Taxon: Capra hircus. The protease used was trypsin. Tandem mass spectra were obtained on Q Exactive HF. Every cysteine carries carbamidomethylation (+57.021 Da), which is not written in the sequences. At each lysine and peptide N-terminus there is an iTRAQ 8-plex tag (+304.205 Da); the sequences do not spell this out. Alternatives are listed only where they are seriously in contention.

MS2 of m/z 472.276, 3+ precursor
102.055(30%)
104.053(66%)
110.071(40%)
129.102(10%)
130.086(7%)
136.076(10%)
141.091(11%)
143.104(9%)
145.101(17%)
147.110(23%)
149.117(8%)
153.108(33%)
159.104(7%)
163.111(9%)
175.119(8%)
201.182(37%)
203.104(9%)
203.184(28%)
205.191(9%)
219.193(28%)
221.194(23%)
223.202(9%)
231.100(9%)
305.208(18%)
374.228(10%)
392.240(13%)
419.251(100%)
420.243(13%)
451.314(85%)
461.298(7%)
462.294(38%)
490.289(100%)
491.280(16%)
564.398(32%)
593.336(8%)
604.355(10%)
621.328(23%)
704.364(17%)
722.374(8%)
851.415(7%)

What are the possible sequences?
1) NAMTELK - 99%

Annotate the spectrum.
490.29 b(2) | 419.25 b(1) | 451.31 y(1) | 104.05 imm(M) | 462.29 a(2) | 564.40 y(2) | 102.06 imm(E) | 621.33 b(3) | 305.21 whole tag | 704.36 b(4)-H2O | 593.34 a(3) | 722.37 b(4) | 851.42 b(5)

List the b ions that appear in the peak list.
b1, b2, b3, b4 and b5.

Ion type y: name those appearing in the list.
y1 and y2.

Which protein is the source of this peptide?
Ceramide transfer protein (A0A8C2NVL8), residues 470 to 476 (shared; other genes: 5).

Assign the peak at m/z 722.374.
That's b(4) at m/z 722.374, in other words the first 4 residues (NAMT), charge 1+.